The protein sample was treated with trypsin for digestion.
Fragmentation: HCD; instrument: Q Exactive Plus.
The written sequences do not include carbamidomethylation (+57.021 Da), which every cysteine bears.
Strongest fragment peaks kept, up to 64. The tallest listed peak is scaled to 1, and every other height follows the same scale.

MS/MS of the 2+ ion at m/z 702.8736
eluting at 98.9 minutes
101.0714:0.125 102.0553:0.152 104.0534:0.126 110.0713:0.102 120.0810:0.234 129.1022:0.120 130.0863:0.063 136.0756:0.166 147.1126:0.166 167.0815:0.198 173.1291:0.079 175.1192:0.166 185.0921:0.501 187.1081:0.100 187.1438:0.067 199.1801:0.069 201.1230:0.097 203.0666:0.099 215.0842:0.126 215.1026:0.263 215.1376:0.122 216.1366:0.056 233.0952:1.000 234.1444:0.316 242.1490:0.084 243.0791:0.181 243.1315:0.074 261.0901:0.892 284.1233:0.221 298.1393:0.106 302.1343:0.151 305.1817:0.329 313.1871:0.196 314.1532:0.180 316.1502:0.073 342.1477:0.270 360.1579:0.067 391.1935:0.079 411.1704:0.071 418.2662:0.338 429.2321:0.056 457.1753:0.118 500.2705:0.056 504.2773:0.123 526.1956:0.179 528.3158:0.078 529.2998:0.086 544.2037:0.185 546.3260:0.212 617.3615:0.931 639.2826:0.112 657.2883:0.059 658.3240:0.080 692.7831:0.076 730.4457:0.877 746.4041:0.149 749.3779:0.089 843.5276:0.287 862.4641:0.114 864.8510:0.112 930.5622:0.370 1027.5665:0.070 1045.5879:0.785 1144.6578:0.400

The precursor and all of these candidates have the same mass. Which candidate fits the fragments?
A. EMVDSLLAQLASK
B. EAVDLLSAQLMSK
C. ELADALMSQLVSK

(A)
Compare the matched b and y ions: 13 for A, 2 for B and 3 for C.

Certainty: 99%
Annotation: 101.07 (immonium Q) | 102.06 (a1) | 104.05 (immonium M) | 129.10 (y1-H2O) | 130.09 (y1-NH3) | 147.11 (y1) | 173.13 (internal SL-CO) | 187.11 (internal VD-CO) | 201.12 (internal SL) | 203.07 (internal DS) | 215.10 (internal VD) | 216.14 (y2-H2O) | 233.10 (a2) | 234.14 (y2) | 242.15 (internal QL) | 243.08 (b2-H2O) | 261.09 (b2) | 284.12 (internal VDS-H2O) | 298.14 (internal DSL-H2O) | 302.13 (internal VDS) | 305.18 (y3) | 313.19 (internal LAQ) | 316.15 (internal DSL) | 342.15 (b3-H2O) | 360.16 (b3) | 418.27 (y4) | 429.23 (internal DSLL) | 457.18 (b4-H2O) | 528.32 (y5-H2O) | 529.30 (y5-NH3) | 544.20 (b5-H2O) | 546.33 (y5) | 617.36 (y6) | 657.29 (b6-H2O) | 730.45 (y7) | 843.53 (y8) | 930.56 (y9) | 1045.59 (y10) | 1144.66 (y11)